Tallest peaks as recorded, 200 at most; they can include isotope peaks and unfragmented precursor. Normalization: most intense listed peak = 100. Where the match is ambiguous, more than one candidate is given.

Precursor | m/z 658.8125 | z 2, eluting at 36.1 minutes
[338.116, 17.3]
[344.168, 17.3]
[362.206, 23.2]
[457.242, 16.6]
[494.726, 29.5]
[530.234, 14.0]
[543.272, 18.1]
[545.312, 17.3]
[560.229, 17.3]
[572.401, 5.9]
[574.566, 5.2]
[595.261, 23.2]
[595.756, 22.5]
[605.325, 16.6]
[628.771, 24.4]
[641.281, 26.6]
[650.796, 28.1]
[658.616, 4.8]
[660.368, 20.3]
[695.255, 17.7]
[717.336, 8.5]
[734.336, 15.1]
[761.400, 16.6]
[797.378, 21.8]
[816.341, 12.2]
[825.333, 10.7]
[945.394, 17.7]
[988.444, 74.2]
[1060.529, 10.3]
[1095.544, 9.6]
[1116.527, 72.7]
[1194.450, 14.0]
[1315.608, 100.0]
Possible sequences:
1. EAKEFFAEMSK | tentative, 60%
2. other | tentative, 40%
Identified fragments: 494.726: y8++, 988.444: y8+, 1116.527: y9+

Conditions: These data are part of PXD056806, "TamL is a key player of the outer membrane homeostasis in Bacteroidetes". Sampled organism(s): Flavobacterium johnsoniae. Conditions of this sample: medium: CYE medium. Peptides were generated by digestion with trypsin. The mass spectrometer used for acquisition was timsTOF Pro.